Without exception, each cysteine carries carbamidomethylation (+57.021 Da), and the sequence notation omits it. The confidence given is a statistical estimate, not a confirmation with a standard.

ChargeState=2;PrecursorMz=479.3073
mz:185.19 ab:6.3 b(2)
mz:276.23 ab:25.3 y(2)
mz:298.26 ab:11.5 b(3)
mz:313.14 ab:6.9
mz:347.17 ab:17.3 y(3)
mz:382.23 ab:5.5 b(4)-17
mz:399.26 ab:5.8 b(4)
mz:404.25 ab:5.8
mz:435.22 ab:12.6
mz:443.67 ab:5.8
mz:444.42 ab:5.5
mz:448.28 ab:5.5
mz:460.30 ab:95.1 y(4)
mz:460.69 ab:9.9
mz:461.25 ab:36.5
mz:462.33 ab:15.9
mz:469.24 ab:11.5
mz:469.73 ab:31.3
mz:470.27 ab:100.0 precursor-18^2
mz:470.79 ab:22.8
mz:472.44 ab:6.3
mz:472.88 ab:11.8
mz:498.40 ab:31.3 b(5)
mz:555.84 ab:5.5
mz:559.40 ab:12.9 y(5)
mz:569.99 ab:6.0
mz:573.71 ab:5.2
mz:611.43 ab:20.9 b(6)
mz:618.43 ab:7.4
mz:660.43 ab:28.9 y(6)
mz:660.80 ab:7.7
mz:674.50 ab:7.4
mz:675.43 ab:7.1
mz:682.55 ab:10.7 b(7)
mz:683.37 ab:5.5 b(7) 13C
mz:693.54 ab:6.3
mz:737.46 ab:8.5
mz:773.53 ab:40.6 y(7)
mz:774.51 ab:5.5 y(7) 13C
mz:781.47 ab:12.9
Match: ALLTVLATR (confidence 0.99)
Formula: C43H80N12O12; Calculated monoisotopic mass: 956.6019 Da; Precursor error: -1.9 ppm; Explained intensity: 62%; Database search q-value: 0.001; Order not shown by the fragments: A1-L2, T8-R9

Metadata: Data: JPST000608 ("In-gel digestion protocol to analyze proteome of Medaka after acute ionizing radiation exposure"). Protease: trypsin. Fragment m/z values are accurate only to about 0.5.